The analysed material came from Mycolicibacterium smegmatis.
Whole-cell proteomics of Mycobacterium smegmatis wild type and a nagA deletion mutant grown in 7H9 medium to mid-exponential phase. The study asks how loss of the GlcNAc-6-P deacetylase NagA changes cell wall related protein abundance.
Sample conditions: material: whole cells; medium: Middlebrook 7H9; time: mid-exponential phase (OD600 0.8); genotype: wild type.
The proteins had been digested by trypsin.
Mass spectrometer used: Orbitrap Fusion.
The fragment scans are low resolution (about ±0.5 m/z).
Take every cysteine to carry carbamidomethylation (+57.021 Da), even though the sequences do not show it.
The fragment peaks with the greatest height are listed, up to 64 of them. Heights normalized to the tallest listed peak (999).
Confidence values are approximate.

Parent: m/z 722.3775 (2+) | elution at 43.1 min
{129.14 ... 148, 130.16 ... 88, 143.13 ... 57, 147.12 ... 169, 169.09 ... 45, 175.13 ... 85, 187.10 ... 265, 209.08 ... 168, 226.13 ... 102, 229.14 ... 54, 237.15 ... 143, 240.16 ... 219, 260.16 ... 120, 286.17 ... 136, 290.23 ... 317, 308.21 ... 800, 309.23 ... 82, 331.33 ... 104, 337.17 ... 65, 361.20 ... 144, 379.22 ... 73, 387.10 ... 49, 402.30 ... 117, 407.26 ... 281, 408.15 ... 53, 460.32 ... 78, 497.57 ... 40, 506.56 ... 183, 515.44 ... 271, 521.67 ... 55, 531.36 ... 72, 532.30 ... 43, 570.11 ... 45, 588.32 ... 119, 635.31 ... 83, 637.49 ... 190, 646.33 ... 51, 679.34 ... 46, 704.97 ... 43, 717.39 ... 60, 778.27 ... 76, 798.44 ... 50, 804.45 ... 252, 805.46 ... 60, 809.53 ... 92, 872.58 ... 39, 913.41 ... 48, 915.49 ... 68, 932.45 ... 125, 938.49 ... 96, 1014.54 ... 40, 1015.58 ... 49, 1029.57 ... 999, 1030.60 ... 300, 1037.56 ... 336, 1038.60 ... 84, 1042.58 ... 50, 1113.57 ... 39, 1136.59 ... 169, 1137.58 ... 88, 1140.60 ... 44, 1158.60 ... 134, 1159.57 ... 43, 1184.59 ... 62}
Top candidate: GIHVVEYDEAALK [near certain, 99%]
PTMs: none
Calculated monoisotopic mass: 1442.7405 Da
Matched intensity: 44%
Bonds covered: 11 of 12
Source protein: Histidinol dehydrogenase (hisD, A0QX81)
Position in protein: 405-417
Species: Mycolicibacterium smegmatis
Residues whose order the peaks leave open: G1-I2
Ion assignments:
y1+	147.12
y2+	260.16
y3+	331.33
y4+	402.30
y5+	531.36
y6+	646.33
y7+	809.53
y8+	938.49
y9+	1037.56
y10+	1136.59
y11++	637.49
b3+	308.21
b4+	407.26
b6+	635.31
b7+	798.44
b8+	913.41
b9+	1042.58
b10+	1113.57
b11+	1184.59
y1-H2O+	129.14
b3-H2O+	290.23
a2+	143.13
a4+	379.22
a9+	1014.54
b4+ M+1	408.15
y9+ M+1	1038.60
y10+ M+1	1137.58